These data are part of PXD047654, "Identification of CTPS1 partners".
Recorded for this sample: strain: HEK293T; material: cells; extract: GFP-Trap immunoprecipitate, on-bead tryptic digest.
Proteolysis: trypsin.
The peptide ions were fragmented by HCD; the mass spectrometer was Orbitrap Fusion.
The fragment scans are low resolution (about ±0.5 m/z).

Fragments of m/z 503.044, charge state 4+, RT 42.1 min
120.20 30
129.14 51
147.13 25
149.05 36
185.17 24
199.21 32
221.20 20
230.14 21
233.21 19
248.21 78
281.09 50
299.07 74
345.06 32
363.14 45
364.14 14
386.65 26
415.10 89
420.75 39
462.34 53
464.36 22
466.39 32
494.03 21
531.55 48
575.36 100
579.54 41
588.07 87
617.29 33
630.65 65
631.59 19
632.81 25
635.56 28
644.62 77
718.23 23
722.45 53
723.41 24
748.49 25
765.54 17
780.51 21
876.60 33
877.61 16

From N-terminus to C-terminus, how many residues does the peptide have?
It contains 17 residues.

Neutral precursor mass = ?
By the relation M = (m/z − 1.00728) × 4, M is 2008.147 Da.

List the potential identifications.
LIHRDLKPSNIFLVDTK
Confidence: very strong, 99%

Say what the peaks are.
575.36 → y_5
588.07 → b_10++
248.21 → y_2
644.62 → b_11++
722.45 → y_6
462.34 → y_4
129.14 → y_1-H2O
363.14 → y_3
876.60 → b_7
199.21 → a_2
120.20 → Imm-F
635.56 → b_11-H2O++ or b_5
748.49 → b_6
632.81 → y_16+++
147.13 → y_1
723.41 → y_6 iso1
718.23 → b_12++
230.14 → y_2-H2O
765.54 → b_13-H2O++
877.61 → b_7 iso1
364.14 → y_3 iso1

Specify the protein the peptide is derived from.
Interferon-induced, double-stranded RNA-activated protein kinase (EIF2AK2, P19525), residues 410 to 426.

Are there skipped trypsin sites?
No cut occurred after R4, so the count is 1.

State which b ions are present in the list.
b6, b7, b10, b11 and b12.

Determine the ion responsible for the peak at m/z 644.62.
m/z 644.62: b_11++, the first 11 residues (LIHRDLKPSNI), charge 2+.